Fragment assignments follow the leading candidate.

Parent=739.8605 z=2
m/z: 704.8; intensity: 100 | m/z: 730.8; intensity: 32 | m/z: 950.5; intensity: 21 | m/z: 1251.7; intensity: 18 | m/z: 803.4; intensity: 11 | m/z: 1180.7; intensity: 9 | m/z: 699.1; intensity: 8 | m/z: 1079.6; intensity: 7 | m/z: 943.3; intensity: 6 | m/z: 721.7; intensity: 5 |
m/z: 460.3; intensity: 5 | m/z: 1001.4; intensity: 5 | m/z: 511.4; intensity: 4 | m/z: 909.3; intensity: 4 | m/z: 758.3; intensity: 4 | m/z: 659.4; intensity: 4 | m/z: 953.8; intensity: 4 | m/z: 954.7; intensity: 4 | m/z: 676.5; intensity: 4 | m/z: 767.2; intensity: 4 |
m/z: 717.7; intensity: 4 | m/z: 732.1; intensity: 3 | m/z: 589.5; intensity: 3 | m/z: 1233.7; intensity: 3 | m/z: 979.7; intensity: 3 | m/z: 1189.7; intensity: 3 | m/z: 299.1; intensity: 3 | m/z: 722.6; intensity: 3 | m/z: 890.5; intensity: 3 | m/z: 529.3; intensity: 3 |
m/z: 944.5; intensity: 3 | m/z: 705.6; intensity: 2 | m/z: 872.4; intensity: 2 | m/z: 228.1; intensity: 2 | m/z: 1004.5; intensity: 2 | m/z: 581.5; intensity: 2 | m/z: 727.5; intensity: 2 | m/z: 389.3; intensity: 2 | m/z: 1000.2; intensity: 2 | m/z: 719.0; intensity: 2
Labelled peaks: 228.1 = b_2, 299.1 = b_3, 389.3 = y_3, 460.3 = y_4, 511.4 = b_5-H2O, 529.3 = b_5, 589.5 = y_5, 659.4 = b_6-NH3, 676.5 = b_6, 730.8 = p-H2O 2+, 803.4 = y_7, 890.5 = b_8, 950.5 = y_8, 1079.6 = y_9, 1180.7 = y_10, 1189.7 = b_11, 1233.7 = y_11-H2O, 1251.7 = y_11
Candidate: [Carbamidomethyl]-GIATEFVDEAVDR
Probability: 65%
Lower-ranked matches: none close
Observed mass: 1477.706 Da

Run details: Sample: Staphylococcus aureus subsp. aureus str. Newman. Experimental condition: strain: Newman; material: cells; medium: chemically defined medium without methionine; treatment: methionine addition after methionine deprivation; dose: 10 mM methionine; time: 240 min after methionine addition; method: Orbitrap Elite, label-free. The digestion used trypsin. Fragmented by CID. Fragment tolerance: 0.5 m/z.